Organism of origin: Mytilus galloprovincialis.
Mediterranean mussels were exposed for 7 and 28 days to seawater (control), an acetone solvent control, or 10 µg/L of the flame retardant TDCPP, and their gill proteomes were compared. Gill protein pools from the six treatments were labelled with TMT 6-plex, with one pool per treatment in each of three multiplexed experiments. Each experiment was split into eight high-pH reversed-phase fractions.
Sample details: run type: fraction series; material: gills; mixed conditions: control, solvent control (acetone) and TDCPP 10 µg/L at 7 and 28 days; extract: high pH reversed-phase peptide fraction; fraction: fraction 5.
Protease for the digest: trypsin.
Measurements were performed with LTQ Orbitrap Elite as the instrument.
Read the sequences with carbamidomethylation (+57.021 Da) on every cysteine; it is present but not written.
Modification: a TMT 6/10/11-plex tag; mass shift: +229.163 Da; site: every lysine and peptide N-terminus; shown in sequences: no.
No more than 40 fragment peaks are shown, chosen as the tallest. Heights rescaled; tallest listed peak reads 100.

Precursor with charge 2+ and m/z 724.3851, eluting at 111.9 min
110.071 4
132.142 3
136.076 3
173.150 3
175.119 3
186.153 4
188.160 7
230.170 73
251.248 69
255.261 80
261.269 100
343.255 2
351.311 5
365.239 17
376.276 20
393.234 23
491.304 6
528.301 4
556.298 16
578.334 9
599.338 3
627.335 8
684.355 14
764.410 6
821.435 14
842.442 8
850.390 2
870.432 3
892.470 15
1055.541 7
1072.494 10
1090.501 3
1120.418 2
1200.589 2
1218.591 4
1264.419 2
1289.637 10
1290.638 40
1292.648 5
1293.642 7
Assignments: 136.076 [immonium Y]; 230.170 [tag ion]; 365.239 [a1]; 376.276 [y1]; 393.234 [b1]; 491.304 [y2]; 528.301 [a2]; 556.298 [b2]; 578.334 [y3]; 599.338 [a3]; 627.335 [b3]; 684.355 [b4]; 764.410 [y4]; 821.435 [y5]; 842.442 [a5]; 870.432 [b5]; 892.470 [y6]; 1055.541 [y7]; 1072.494 [b7]
Putative peptide: YYAGWSDK
Match probability: 0.99
Alternatives: none
Chemical formula: C63[13C]8H100N12[15N]2O18
Monoisotopic mass: 1446.7549 Da
Precursor mass error: +0.5 ppm
Explained intensity: 42%
Taxon: Mytilus galloprovincialis
Order not shown by the fragments: none